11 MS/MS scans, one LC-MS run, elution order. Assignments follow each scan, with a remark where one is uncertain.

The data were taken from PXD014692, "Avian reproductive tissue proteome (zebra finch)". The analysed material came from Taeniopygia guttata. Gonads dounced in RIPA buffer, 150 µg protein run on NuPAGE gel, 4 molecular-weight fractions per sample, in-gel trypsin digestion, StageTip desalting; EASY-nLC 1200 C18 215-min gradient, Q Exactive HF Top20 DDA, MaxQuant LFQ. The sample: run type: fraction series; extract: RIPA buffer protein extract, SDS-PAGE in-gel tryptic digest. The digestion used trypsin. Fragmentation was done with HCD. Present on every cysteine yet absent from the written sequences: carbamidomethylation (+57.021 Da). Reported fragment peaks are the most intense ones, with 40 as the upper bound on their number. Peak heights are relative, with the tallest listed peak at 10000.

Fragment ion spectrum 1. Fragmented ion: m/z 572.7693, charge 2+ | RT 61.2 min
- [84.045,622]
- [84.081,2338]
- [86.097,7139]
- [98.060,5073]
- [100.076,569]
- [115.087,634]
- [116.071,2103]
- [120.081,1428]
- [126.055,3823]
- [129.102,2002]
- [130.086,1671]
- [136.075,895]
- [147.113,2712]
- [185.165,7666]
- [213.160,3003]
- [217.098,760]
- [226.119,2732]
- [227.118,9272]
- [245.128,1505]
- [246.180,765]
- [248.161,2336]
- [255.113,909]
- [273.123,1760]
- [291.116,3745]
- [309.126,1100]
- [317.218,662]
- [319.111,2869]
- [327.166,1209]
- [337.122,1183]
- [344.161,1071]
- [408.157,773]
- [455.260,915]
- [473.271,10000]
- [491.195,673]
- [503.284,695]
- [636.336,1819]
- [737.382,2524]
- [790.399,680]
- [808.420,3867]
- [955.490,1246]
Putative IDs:
- [+42.0106]-M[+15.9949]FATYPQTK - high
Annotated peaks: y1 = 147.113; y2 = 248.161; y4 = 473.271; y5 = 636.336; y6 = 737.382; y7 = 808.420; y8 = 955.490; b2 = 337.122; b3 = 408.157; y1-H2O = 129.102; y1-NH3 = 130.086; y4-H2O = 455.260; b2-CH4SO = 273.123; b2-H2O = 319.111; b3-CH4SO = 344.161; b4-H2O = 491.195; a2 = 309.126; int PQT = 327.166; imm(Q-NH3) = 84.045; imm(K-NH3) = 84.081; imm(F) = 120.081; imm(Y) = 136.075

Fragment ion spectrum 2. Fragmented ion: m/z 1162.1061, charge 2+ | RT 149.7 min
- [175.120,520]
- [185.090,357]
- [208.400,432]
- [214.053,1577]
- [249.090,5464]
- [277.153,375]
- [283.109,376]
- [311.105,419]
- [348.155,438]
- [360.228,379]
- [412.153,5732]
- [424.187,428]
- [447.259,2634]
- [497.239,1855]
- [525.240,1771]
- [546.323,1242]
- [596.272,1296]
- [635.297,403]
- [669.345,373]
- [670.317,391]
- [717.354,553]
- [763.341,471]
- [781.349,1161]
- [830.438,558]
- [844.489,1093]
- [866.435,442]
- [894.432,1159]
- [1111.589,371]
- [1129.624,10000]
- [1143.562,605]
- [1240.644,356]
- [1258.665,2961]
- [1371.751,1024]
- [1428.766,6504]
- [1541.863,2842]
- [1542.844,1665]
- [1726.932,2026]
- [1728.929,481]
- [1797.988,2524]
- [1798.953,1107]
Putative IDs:
- TM[+15.9949]YIAGQIGLEPSTGQLVSGGVK selected as M+1 - very high
Annotated peaks: y4 = 360.228; y5 = 447.259; y6 = 546.323; y9 = 844.489; y12 = 1129.624; y13 = 1258.665; y14 = 1371.751; y15 = 1428.766; y16 = 1541.863; y18 = 1726.932; y19 = 1797.988; b2 = 249.090; b3 = 412.153; b4 = 525.240; b5 = 596.272; b7 = 781.349; b8 = 894.432; y12-H2O = 1111.589; y13-H2O = 1240.644; b2-CH4SO = 185.090; b3-CH4SO = 348.155; b6-H2O = 635.297; b7-CH4SO = 717.354; b7-H2O = 763.341; b8-CH4SO = 830.438; a4 = 497.239; int YI = 277.153; int M[+15.9949]Y-CO = 283.109; int M[+15.9949]Y = 311.105; int M[+15.9949]YI = 424.187

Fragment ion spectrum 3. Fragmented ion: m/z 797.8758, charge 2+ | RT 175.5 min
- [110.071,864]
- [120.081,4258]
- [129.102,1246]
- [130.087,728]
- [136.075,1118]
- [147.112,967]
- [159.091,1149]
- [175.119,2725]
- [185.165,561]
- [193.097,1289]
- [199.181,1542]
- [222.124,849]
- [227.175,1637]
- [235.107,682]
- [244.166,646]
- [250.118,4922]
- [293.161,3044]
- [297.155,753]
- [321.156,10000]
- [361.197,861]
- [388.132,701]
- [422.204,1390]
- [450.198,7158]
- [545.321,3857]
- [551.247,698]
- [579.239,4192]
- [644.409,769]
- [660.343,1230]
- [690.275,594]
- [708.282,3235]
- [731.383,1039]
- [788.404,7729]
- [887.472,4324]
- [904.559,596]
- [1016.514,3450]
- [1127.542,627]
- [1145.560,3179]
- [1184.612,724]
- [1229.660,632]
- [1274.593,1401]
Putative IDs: none found

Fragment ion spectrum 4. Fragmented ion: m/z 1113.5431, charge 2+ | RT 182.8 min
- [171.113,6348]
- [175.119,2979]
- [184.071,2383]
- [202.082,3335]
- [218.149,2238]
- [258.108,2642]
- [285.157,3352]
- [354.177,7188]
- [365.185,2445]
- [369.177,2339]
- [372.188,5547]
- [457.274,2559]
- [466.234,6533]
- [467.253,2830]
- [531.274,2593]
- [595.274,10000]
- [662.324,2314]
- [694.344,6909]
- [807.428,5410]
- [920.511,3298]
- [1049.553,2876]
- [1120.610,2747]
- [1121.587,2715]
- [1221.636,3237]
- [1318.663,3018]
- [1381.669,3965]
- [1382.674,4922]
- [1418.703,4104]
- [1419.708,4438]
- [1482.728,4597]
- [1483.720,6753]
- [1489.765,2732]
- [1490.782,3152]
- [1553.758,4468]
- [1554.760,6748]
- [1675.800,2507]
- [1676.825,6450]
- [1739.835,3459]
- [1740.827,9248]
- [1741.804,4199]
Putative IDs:
- AVNSLGEATCTAELLVETM[+15.9949]AK selected as M+2 - very high
Annotated peaks: y2 = 218.149; y3 = 365.185; y4 = 466.234; y5 = 595.274; y6 = 694.344; y7 = 807.428; y8 = 920.511; y9 = 1049.553; y11 = 1221.636; y12 = 1381.669; y13 = 1482.728; y14 = 1553.758; y16 = 1739.835; b2 = 171.113; b3 = 285.157; b4 = 372.188; y5-CH4SO = 531.274; y14-CH4SO = 1489.765; b4-H2O = 354.177; b17-H2O = 1740.827; int NS-H2O = 184.071; int NS = 202.082; int GEA = 258.108; y12 M+1 = 1382.674; y13 M+1 = 1483.720; y14 M+1 = 1554.760

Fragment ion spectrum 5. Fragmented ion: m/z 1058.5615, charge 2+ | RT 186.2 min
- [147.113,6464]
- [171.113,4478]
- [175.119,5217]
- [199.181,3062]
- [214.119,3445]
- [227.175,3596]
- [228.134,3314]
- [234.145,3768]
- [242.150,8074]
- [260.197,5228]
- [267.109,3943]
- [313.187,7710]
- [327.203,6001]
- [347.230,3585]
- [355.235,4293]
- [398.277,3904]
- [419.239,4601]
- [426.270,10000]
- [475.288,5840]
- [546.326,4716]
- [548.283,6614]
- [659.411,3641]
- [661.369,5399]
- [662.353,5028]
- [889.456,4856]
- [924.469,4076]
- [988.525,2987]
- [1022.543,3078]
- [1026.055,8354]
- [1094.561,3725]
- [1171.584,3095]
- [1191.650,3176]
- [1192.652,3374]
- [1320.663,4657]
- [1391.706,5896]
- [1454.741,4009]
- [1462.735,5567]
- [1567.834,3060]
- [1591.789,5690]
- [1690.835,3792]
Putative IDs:
- APLHEIFDGIGTM[+15.9949]VQEVLK selected as M+3 - moderate
Annotated peaks: y1 = 147.113; y2 = 260.197; b4 = 419.239; b5 = 548.283; b6 = 661.369; b16-CH4SO = 1690.835

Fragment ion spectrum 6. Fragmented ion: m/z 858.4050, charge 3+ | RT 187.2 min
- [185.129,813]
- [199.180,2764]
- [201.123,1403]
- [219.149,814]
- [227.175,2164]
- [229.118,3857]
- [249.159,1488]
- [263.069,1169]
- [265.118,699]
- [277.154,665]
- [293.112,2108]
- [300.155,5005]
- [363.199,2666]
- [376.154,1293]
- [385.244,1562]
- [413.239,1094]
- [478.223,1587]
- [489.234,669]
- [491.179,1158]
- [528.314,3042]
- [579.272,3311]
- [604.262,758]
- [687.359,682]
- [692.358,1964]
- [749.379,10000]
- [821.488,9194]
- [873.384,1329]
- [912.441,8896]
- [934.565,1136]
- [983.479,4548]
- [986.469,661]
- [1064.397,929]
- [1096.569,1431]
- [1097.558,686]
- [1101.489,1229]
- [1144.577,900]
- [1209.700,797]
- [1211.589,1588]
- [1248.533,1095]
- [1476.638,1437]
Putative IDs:
- LDAISDEELDM[+15.9949]LDLAYGLTDTSR selected as M+1 - very high
Annotated peaks: y3 = 363.199; y4 = 478.223; y5 = 579.272; y6 = 692.358; y7 = 749.379; y8 = 912.441; y9 = 983.479; y10 = 1096.569; y11 = 1211.589; b2 = 229.118; b3 = 300.155; b4 = 413.239; b8 = 873.384; b9 = 986.469; b10 = 1101.489; b11 = 1248.533; b13 = 1476.638; a2 = 201.123; a4 = 385.244; int AI = 185.129; int DM[+15.9949] = 263.069; int LDM[+15.9949] = 376.154; int LDM[+15.9949]L = 489.234; int DM[+15.9949]LD = 491.179

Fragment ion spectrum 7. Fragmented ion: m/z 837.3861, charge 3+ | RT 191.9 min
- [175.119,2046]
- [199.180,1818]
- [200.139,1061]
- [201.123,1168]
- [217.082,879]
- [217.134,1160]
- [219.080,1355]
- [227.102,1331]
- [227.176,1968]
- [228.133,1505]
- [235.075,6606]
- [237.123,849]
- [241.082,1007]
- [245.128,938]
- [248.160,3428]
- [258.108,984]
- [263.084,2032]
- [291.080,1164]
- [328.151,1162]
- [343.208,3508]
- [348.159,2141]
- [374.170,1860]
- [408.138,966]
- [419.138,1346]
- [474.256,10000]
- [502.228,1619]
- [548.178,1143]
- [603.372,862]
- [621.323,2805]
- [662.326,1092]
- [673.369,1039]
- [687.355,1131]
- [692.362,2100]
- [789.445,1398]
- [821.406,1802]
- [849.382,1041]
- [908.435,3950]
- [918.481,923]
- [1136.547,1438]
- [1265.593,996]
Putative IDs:
- SM[+15.9949]IPFEQMTYEDLSEAFPETK selected as M+1 - high
Annotated peaks: y2 = 248.160; y4 = 474.256; y5 = 621.323; y6 = 692.362; y7 = 821.406; y8 = 908.435; y10 = 1136.547; y11 = 1265.593; b2 = 235.075; b3 = 348.159; b7 = 849.382; int LS = 201.123; int SE = 217.082; int PF-CO = 217.134; int PE = 227.102; int PF = 245.128; int EQ = 258.108; int PET = 328.151; int PFE = 374.170; int YED = 408.138; int PFEQ = 502.228

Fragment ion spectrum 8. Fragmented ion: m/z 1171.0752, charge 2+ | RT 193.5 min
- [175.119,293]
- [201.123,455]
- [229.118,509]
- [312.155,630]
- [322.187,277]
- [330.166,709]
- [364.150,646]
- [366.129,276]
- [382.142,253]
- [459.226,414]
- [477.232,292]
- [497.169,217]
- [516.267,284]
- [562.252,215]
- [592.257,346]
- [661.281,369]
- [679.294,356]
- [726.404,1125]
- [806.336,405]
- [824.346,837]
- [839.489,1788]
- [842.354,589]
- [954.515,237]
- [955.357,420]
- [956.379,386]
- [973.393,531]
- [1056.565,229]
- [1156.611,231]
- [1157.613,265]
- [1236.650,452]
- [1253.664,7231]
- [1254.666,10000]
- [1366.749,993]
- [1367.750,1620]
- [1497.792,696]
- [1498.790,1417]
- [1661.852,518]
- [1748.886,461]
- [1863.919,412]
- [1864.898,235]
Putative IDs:
- DLTFDSYMIPTTDLPLGHFR selected as M+2 - very high
Annotated peaks: y1 = 175.119; y2 = 322.187; y4 = 516.267; y6 = 726.404; y7 = 839.489; y8 = 954.515; y10 = 1156.611; y11 = 1253.664; y12 = 1366.749; y13 = 1497.792; b2 = 229.118; b3 = 330.166; b4 = 477.232; b5 = 592.257; b6 = 679.294; b7 = 842.354; b8 = 973.393; b3-H2O = 312.155; b4-H2O = 459.226; b6-H2O = 661.281; b7-H2O = 824.346; a2 = 201.123; int TFD = 364.150; int DSY = 366.129; int SYM = 382.142; int DSYM = 497.169; y10 M+1 = 1157.613; y11 M+1 = 1254.666; y12 M+1 = 1367.750; y13 M+1 = 1498.790

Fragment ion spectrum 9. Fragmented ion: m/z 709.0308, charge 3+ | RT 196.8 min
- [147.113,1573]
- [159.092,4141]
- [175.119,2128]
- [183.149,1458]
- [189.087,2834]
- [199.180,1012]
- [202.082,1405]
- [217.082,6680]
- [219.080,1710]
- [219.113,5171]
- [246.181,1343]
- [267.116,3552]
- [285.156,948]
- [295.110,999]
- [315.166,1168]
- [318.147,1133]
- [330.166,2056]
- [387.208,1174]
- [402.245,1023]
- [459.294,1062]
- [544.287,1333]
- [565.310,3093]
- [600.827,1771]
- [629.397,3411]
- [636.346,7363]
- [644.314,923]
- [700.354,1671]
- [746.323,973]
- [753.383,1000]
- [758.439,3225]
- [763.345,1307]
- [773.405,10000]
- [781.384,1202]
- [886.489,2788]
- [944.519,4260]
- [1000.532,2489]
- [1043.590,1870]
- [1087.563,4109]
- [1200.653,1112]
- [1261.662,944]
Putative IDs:
- YMNSGPIVAM[+15.9949]VWEGLNVVK selected as M+2 - very high
Annotated peaks: y1 = 147.113; y2 = 246.181; y4 = 459.294; y6 = 629.397; y7 = 758.439; y8 = 944.519; y9 = 1043.590; y11 = 1261.662; b2 = 295.110; b7 = 763.345; b7-NH3 = 746.323; a2 = 267.116; int GLN = 285.156; int VAM[+15.9949] = 318.147; imm(W) = 159.092

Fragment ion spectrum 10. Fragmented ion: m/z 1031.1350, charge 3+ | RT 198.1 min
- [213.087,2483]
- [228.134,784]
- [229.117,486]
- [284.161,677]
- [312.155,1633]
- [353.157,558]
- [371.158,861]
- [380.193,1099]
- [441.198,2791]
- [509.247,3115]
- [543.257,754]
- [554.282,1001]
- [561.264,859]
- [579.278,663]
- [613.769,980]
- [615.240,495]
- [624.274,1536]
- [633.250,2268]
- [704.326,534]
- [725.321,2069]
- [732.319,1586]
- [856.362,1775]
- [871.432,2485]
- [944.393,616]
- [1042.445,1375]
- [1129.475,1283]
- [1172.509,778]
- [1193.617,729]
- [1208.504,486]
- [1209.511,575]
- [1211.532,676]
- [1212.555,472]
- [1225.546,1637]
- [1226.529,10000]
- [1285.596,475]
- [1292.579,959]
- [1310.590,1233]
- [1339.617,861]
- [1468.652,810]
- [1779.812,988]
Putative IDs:
- AGSYSLPASDFDVPDVELPSWMTN[+0.9840]GNYR selected as M+2 - high
Annotated peaks: y4 = 509.247; y5 = 624.274; y6 = 725.321; y7 = 856.362; y8 = 1042.445; y9 = 1129.475; y10 = 1226.529; y10^2 = 613.769; y11 = 1339.617; y12 = 1468.652; y15 = 1779.812; b6 = 579.278; b12 = 1211.532; b13 = 1310.590; y10-H2O = 1208.504; y10-NH3 = 1209.511; b6-H2O = 561.264; b13-H2O = 1292.579; int PD = 213.087; int VE = 229.117; int DVP = 312.155; int PASD = 371.158; int PDVE = 441.198; int PDVEL = 554.282; int PASDFD = 633.250

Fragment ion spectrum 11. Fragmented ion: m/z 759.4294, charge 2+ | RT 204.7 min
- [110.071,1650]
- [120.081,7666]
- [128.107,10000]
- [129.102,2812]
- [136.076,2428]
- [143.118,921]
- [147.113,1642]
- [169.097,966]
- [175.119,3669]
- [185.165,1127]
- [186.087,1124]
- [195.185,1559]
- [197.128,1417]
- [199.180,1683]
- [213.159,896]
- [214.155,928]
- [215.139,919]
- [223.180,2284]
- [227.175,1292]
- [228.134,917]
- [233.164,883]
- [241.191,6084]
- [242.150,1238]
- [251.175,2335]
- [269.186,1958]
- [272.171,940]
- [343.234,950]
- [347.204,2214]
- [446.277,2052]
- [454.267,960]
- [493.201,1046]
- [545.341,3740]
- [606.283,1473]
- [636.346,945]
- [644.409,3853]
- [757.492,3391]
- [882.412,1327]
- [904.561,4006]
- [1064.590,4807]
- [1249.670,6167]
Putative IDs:
- [+42.0106]-LLGQCFLVVVATR - moderate
Annotated peaks: y1 = 175.119; y3 = 347.204; y4 = 446.277; y5 = 545.341; y6 = 644.409; y7 = 757.492; y8 = 904.561; y9 = 1064.590; y11 = 1249.670; b2 = 269.186; b4 = 454.267; b2-H2O = 251.175; a1 = 128.107; a2 = 241.191; int LV-CO = 185.165; int GQ = 186.087; int LV = 213.159; imm(F) = 120.081